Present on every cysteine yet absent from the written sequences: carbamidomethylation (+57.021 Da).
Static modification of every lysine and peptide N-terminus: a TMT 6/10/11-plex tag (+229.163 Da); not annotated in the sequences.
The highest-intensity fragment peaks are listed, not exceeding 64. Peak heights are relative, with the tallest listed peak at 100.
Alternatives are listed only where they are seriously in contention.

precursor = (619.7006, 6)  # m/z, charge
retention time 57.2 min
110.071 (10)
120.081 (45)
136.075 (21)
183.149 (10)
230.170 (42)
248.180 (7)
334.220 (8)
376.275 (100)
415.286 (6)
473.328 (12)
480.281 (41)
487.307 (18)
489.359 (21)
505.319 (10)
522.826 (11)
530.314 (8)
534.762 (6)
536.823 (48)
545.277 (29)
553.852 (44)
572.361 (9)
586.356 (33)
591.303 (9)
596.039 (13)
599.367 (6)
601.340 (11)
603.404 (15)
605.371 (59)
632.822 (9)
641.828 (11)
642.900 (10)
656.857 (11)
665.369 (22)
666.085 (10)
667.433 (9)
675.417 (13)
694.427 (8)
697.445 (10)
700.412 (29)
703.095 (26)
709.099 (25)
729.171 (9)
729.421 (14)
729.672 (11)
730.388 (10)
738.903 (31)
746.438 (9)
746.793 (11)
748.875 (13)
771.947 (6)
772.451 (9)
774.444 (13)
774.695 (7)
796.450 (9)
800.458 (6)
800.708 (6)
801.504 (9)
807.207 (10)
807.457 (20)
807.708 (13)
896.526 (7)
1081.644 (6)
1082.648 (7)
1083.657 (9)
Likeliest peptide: AEN(deam)GKLVINGKPITIFQERDPTNIK
Probability: 0.95
Lower-ranked matches: none
Elemental formula: C156[13C]16H286N38[15N]4O47 | Monoisotopic mass: 3712.1699 Da | Matched intensity: 46% | Cleavages seen: 13 of 24 | Precursor neutral mass: 3712.160 Da | Order taken from the database: A1-N3, G4-K5, G10-I15, E18-D20, P21-T22
Peak labels: y_1 +K = 376.275, y_2 +I = 489.359, y_3 +N = 603.404, y_5 +PT = 801.504, y_8 2+ +ERD = 601.340, y_9 2+ +Q = 665.369, y_10 2+ +F = 738.903, y_16 3+ = 772.451, b_3 +AEN(deam) = 545.277, b_5 2+ +GK = 480.281, b_6 2+ +L = 536.823, b_7 2+ +V = 586.356, b_8 2+ +I = 642.900, y_9-NH3 2+ = 656.857, y_10-NH3 2+ = 730.388, internal GK = 415.286, internal N(deam)GK = 530.314, F immonium = 120.081, cleaved tag = 230.170

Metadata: Organism: Mus musculus. Sample conditions: strain: C57BL/6N; sex: male and female mixed in TMT set. The digestion used trypsin. The measurements used Orbitrap Exploris 240 as the mass spectrometer and HCD for fragmentation.